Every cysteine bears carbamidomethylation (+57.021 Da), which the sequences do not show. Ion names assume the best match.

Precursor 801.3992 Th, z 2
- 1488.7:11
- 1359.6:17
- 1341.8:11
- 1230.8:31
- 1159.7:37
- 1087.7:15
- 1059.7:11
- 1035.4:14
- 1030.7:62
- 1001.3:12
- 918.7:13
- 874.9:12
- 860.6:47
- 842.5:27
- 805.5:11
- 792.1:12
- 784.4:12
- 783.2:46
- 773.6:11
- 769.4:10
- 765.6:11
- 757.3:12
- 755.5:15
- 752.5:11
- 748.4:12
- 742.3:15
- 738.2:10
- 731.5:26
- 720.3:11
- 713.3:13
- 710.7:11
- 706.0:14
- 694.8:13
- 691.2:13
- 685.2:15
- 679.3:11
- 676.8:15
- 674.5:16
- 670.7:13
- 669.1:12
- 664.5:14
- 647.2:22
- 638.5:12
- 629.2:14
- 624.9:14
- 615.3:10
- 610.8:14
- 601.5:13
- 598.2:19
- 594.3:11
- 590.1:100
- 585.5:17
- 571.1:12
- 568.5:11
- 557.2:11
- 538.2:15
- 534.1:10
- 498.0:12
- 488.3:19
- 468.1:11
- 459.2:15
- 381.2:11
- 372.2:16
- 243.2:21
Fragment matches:
m/z 488.3: y4
m/z 674.5: y6 +AD
m/z 731.5: y7 +G
m/z 860.6: y8 +E
m/z 1030.7: y10 +GI
m/z 1159.7: y11 +E
m/z 1230.8: y12 +A
m/z 1359.6: y13 +E
m/z 1488.7: y14 +E
m/z 243.2: b2 +IE
m/z 372.2: b3 +E
m/z 629.2: b6 +AEG
m/z 742.3: b7 +I
m/z 585.5: y5-18
m/z 842.5: y8-18
m/z 1341.8: y13-18
m/z 601.5: a6
Best match: IEEAEGIEGADDLLK (99%)
Chemical formula: C68H112N16O28
Theoretical neutral mass: 1600.7832 Da
Cleavages seen: 10 of 14

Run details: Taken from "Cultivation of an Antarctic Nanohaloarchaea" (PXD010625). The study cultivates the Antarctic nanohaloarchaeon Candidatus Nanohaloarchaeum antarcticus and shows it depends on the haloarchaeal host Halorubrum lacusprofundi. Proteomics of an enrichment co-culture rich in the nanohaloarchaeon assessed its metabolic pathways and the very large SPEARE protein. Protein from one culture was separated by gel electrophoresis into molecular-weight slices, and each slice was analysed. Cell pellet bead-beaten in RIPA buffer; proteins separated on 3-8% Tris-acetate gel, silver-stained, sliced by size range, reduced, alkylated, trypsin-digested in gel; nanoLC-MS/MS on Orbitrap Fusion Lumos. The sample: run type: fraction series; organism: Candidatus Nanohaloarchaeum antarcticus with Halorubrum lacusprofundi (enrichment co-culture); material: cells (whole cell protein extract); extract: SDS-PAGE gel slice, in-gel trypsin digest; fraction: gel slice 175-315 kDa. The sample was digested using trypsin. Instrument | Orbitrap Fusion Lumos. The fragment scans are low resolution (about ±0.5 m/z).